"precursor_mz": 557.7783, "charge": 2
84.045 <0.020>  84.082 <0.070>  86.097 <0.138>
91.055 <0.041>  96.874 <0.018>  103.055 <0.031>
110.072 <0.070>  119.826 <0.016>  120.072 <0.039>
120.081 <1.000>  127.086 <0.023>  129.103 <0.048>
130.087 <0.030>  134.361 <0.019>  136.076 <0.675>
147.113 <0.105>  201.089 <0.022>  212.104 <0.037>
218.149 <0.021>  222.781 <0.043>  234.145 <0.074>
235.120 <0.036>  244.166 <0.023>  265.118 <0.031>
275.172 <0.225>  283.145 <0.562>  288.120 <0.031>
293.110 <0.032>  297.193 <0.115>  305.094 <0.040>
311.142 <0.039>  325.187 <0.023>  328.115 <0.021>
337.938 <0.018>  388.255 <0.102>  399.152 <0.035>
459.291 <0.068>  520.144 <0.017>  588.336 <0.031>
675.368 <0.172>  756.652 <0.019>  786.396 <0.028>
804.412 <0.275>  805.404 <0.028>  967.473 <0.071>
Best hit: FYESEAIGAK
Confidence in the match: almost certain
PTMs: none; Precursor mass error: +7.0 ppm; Bond coverage: 9 of 9; Protein: N-acetyltransferase domain-containing protein (SMACR_07295, A0A8S8ZPX4); Protein's organism: Sordaria macrospora
Fragment annotation:
84.045: imm(E-18)
84.082: imm(K-17)
86.097: imm(L/I)
120.081: imm(F)
129.103: y1-18
130.087: y1-17
136.076: imm(Y)
147.113: y1
201.089: int EA
218.149: y2
275.172: y3
283.145: a2
288.120: int SEA
311.142: b2
388.255: y4
459.291: y5
588.336: y6
675.368: y7
786.396: y8-18
804.412: y8
967.473: y9

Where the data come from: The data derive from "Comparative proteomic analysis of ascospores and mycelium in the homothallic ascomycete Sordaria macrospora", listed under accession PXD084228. Organism: Sordaria macrospora. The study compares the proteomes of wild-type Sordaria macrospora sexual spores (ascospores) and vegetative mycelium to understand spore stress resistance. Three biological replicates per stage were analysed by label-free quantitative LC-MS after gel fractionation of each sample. Sample conditions: genotype: wild type; medium: SWG medium. Protein cleavage by trypsin. Spectra were recorded on Q Exactive HF using HCD fragmentation.